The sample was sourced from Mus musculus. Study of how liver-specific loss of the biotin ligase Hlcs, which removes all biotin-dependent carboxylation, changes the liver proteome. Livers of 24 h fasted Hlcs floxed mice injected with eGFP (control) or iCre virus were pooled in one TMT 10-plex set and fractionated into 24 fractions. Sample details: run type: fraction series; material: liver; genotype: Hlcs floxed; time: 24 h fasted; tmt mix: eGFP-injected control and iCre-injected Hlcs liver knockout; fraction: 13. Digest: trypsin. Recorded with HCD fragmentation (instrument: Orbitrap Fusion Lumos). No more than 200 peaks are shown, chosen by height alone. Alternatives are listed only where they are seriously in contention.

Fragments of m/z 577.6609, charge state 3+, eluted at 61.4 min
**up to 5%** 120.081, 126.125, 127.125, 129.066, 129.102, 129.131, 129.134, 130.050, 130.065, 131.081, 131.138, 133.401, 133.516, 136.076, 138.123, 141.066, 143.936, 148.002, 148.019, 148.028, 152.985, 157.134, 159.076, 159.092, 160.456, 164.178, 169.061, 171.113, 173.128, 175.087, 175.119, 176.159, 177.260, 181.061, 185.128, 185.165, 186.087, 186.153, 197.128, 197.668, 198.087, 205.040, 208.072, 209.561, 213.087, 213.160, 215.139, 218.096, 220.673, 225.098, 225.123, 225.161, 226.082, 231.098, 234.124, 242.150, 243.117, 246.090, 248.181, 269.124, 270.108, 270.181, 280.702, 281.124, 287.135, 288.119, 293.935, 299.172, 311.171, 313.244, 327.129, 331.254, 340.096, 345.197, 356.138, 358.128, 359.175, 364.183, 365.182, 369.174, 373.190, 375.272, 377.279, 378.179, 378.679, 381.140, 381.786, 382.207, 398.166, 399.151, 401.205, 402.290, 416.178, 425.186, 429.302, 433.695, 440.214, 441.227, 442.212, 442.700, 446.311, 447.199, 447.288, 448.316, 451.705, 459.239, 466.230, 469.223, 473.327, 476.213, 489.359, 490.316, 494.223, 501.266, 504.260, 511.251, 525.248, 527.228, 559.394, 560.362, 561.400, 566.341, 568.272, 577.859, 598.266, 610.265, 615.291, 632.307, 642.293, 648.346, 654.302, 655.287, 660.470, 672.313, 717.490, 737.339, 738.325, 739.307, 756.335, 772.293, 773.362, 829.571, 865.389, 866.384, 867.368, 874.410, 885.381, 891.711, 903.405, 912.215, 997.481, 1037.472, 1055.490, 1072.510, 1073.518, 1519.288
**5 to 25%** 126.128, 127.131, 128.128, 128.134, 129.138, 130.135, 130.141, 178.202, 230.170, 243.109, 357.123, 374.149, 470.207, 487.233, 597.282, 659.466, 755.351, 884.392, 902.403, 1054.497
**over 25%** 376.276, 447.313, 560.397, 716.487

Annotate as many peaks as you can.
  376.276 y1
  447.313 y2
  560.397 y3
  280.702 y3++
  659.466 y4
  716.487 y5
  829.571 y6
  243.109 b2
  374.149 b3
  487.233 b4
  615.291 b5
  672.313 b6
  773.362 b7
  902.403 b8
  1072.510 b10
  429.302 y2-H2O
  225.098 b2-H2O
  226.082 b2-NH3
  356.138 b3-H2O
  357.123 b3-NH3
  469.223 b4-H2O
  470.207 b4-NH3
  597.282 b5-H2O
  598.266 b5-NH3
  654.302 b6-H2O
  655.287 b6-NH3
  755.351 b7-H2O
  756.335 b7-NH3
  884.392 b8-H2O
  885.381 b8-NH3
  997.481 b9-H2O
  1054.497 b10-H2O
  459.239 a4
  874.410 a8
  131.081 int(GT-CO)
  141.066 int(GT-H2O)
  157.134 int(LA-CO)
  159.076 int(GT)
  171.113 int(IG)
  185.128 int(LA)
  185.165 int(VL-CO)
  186.087 int(QG)
  213.087 int(TE-H2O)
  213.160 int(VL)
  218.096 int(NM-CO)
  231.098 int(TE)
  242.150 int(LQ)
  246.090 int(NM)
  269.124 int(QGT-H2O)
  270.108 int(GTE-H2O)
  270.181 int(IGV)
  287.135 int(QGT)
  288.119 int(GTE)
  299.172 int(LQG)
  359.175 int(NML)
  373.190 int(MLQ)
  401.205 int(GTEI)
  416.178 int(QGTE)
  230.170 tag ion
  126.125 reporter
  126.128 reporter
  127.125 reporter
  127.131 reporter
  128.128 reporter
  128.134 reporter
  129.131 reporter
  129.134 reporter
  129.138 reporter
  130.135 reporter
  130.141 reporter
  131.138 reporter
  358.128 b3-NH3 M+1
  377.279 y1 M+1
  448.316 y2 M+1
  561.400 y3 M+1
  660.470 y4 M+1
  717.490 y5 M+1
  903.405 b8 M+1
  1073.518 b10 M+1

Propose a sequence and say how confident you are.
QNMLQGTEIGVLAK[TMT6plex]
Est. probability: 99%
Other candidates: -

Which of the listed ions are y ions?
y1, y2, y3, y4, y5 and y6.

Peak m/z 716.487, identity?
The peak at m/z 716.487 comes from y5, that is, the last 5 residues (GVLAK), charge 1+.